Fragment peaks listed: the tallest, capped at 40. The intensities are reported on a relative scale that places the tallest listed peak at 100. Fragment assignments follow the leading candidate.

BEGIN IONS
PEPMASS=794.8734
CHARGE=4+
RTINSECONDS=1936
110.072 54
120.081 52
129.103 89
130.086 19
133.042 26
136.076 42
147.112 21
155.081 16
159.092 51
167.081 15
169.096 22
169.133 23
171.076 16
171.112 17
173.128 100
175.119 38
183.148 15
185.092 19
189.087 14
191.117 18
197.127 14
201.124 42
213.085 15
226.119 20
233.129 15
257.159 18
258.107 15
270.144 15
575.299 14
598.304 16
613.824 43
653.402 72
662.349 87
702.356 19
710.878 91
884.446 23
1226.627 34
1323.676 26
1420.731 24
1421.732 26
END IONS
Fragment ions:
m/z 147.112: y1
m/z 575.299: y4
m/z 1226.627: y10
m/z 613.824: y10^2
m/z 1323.676: y11
m/z 662.349: y11^2
m/z 1420.731: y12
m/z 710.878: y12^2
m/z 201.124: b2
m/z 129.103: y1-H2O
m/z 130.086: y1-NH3
m/z 257.159: y2-H2O
m/z 702.356: y12-NH3^2
m/z 270.144: b3-H2O
m/z 173.128: a2
m/z 169.133: internal-PV-CO
m/z 171.076: internal-ST-H2O
m/z 189.087: internal-ST
m/z 197.127: internal-PV
m/z 110.072: imm(H)
m/z 133.042: imm(C(cam))
m/z 136.076: imm(Y)
m/z 159.092: imm(W)
m/z 1421.732: y12+i
Proposed peptide: SISTSSDDTTTWNSC[Carbamidomethyl]LPPPVNQGRHYQK
Certainty: uncertain, 60%

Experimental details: Sample conditions: run type: standard. Peptides were fragmented with HCD. These are synthetic peptides, not a digest.